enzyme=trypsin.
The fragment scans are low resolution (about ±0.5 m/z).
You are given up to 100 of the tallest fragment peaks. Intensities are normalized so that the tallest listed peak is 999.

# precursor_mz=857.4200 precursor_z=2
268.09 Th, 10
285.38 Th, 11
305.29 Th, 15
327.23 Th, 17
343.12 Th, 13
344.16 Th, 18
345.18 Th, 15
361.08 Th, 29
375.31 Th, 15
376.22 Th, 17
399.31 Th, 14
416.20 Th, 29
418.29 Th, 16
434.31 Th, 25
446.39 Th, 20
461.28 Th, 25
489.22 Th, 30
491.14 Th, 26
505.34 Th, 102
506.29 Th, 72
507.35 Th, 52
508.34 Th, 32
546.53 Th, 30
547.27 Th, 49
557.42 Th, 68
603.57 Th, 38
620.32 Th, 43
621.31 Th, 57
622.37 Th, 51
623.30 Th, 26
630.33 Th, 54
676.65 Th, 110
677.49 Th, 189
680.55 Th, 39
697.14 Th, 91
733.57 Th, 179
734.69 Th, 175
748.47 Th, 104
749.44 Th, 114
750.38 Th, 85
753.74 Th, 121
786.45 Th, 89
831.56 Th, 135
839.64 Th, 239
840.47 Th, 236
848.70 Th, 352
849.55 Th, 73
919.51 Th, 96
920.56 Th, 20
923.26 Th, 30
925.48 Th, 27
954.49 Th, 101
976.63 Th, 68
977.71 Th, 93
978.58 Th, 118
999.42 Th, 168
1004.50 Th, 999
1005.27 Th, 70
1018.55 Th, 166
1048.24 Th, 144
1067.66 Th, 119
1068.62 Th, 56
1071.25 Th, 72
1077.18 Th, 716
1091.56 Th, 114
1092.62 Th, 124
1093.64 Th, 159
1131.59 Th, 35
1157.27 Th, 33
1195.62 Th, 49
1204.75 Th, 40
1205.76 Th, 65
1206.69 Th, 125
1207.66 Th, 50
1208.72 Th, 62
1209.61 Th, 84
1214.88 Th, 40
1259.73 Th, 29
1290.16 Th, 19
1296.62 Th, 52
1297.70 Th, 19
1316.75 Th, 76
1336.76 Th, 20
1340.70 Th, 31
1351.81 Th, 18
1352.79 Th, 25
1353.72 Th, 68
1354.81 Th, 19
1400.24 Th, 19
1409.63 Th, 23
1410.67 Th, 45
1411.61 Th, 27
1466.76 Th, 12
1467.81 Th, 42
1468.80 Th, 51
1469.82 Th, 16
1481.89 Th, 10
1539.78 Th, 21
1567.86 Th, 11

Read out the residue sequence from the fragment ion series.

The precursor's neutral mass is 1712.825 Da, given m/z 857.4200 and charge 2+.

For the y series, read from the C-terminus and start from water plus a proton (19.018):
y? 305.29: +286.27 = a gap, not read here
y? 434.31: +129.02 = E
y? 547.27: +112.96 = L/I
y? 839.64: +292.37 = a gap that may be E + Y (this step gives no order)
y? 954.49: +114.85 = D
y? 1067.66: +113.17 = L/I
y? 1195.62: +127.96 = K/Q
y? 1296.62: +101.00 = T
y? 1410.67: +114.05 = N
Taking the last y ion from MH+ leaves 303.16 = a gap that may be F + R, or M(+15.99) + R (this step gives no order)

We read the b series from the N-terminus, starting from a proton (1.007):
b? 1004.50: +1003.49 = a gap, not read here
b? 1409.63: +405.13 = a gap, not read here
b? 1567.86: +158.23 = a gap that may be A + S, or G + T (this step gives no order)
From the last b ion to the whole peptide (MH+, less water): 127.96 = K/Q

Across the two ladders, b 1004.50 to the complement of y 839.64: 129.30 = E
Across the two ladders, b 1004.50 to the complement of y 547.27: 163.07 = Y

So far the sequence reads <gap 303.16>NT(K/Q)LDEYLE<gap 158.23>(K/Q), with masses in place of the unread parts. L = Leu or Ile.

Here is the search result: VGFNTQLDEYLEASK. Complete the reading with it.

- VGF: calculated 303.158, observed 303.16
- AS: calculated 158.069, observed 158.23
Its calculated mass is 1712.826 Da, and the precursor gives 1712.825.

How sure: 99%
Peak identities: y3 (305.29), y4-H2O (416.20), y4 (434.31), y5 (547.27), b6-NH3 (630.33), y12-H2O++ (697.14), y7 (839.64), precursor-H2O++ (848.70), y8 (954.49), a9 (976.63), b9 (1004.50), y9 (1067.66), y9 iso1 (1068.62), y10 (1195.62), y11 (1296.62), y11 iso1 (1297.70), b12 (1409.63), y12 (1410.67), y12 iso1 (1411.61), b14 (1567.86)